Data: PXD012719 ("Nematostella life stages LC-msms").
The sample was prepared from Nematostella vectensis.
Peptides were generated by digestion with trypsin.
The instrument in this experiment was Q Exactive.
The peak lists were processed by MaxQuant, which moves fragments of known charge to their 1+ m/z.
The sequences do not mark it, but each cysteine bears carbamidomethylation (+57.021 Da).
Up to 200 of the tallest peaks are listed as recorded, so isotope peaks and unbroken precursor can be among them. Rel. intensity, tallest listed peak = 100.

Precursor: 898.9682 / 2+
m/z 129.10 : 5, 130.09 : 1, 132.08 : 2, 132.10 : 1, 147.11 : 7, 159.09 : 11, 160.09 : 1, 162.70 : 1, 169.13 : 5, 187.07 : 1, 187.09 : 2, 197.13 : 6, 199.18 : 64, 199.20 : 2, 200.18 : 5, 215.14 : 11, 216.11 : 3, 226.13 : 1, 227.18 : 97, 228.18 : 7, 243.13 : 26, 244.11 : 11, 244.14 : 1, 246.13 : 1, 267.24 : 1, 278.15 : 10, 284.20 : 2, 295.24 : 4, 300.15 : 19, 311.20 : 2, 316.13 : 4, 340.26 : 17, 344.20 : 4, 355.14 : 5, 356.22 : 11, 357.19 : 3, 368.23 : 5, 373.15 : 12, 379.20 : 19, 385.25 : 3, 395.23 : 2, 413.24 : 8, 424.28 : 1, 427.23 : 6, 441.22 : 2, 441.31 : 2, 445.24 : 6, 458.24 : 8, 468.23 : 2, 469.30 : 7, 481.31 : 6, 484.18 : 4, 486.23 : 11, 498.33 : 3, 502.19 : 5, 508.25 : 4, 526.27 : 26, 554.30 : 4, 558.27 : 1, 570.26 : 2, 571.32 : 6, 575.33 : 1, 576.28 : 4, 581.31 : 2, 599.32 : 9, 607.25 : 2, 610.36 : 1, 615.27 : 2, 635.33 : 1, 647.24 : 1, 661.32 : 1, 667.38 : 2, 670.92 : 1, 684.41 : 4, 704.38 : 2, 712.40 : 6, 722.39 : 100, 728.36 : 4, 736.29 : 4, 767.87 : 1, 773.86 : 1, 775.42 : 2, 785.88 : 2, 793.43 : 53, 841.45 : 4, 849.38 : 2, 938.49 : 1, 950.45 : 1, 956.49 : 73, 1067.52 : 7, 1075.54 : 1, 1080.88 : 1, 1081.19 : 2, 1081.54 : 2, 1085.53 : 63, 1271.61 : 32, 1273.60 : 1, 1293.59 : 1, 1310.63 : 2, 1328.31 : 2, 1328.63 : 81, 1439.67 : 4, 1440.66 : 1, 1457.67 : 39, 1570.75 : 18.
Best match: LLLEGWEYAPVFTMK, probability 99%
Elemental formula: C87H129N17O22S
Precursor error: -0.0 ppm
Share of listed intensity explained: 88%
Residues the ladder does not order: P10-V11
Peak labels:
129.10  y1-18
130.09  y1-17
147.11  y1
159.09  immonium W
160.09  immonium W M+1
169.13  int. PV-28
187.07  int. EG
197.13  int. PV
199.18  a2
200.18  a2 M+1
215.14  int. LE-28
216.11  int. GW-28
227.18  b2
228.18  b2 M+1
243.13  int. LE
244.11  int. GW
244.14  int. LE M+1
278.15  y2
300.15  int. LEG
316.13  int. WE
340.26  b3
344.20  int. PVF
355.14  int. EGW-18
356.22  int. LLE
373.15  int. EGW
379.20  y3
413.24  int. LLEG
441.31  a4
445.24  int. PVFT
469.30  b4
486.23  int. LEGW
502.19  int. EGWE
508.25  y4-18
526.27  y4
576.28  int. PVFTM
684.41  a6
704.38  y6-18
712.40  b6
722.39  y6
775.42  y7-18
785.88  y13^2
793.43  y7
841.45  b7
938.49  y8-18
956.49  y8
1067.52  y9-18
1075.54  b9
1085.53  y9
1271.61  y10
1310.63  y11-18
1328.63  y11
1439.67  y12-18
1440.66  y12-17
1457.67  y12
1570.75  y13